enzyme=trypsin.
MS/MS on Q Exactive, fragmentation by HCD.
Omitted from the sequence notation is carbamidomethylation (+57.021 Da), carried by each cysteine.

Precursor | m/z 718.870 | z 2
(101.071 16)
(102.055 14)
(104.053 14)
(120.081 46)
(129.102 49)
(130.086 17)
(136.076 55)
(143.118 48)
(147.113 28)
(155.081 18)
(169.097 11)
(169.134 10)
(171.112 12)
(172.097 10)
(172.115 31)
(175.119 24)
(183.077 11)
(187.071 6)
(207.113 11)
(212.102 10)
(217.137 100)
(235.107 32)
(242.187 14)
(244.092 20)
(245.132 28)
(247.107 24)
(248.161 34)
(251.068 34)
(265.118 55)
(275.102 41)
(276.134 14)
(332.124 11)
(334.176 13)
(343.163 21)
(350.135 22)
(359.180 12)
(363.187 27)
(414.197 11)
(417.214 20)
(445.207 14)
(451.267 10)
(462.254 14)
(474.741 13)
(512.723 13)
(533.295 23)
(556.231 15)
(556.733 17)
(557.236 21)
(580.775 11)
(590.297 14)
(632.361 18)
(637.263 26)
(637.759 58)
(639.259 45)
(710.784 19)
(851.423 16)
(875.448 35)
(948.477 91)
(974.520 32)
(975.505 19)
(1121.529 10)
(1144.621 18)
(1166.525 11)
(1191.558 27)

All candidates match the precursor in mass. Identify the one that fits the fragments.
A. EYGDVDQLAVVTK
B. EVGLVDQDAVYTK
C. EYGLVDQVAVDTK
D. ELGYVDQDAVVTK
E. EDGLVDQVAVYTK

It is C, EYGLVDQVAVDTK.

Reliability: high
Annotation: 136.076 is imm(Y), 265.118 is a2, 129.102 is y1-H2O, 275.102 is b2-H2O, 875.448 is y8, 248.161 is y2, 974.520 is y9, 147.113 is y1, 363.187 is y3, 533.295 is y5, 350.135 is b3, 343.163 is VDQ internal, 1144.621 is y11, 632.361 is y6, 130.086 is y1-NH3, 101.071 is imm(Q), 102.055 is a1, 445.207 is b4-H2O, 462.254 is y4, 334.176 is YGL internal, 414.197 is DQVA internal, 332.124 is b3-H2O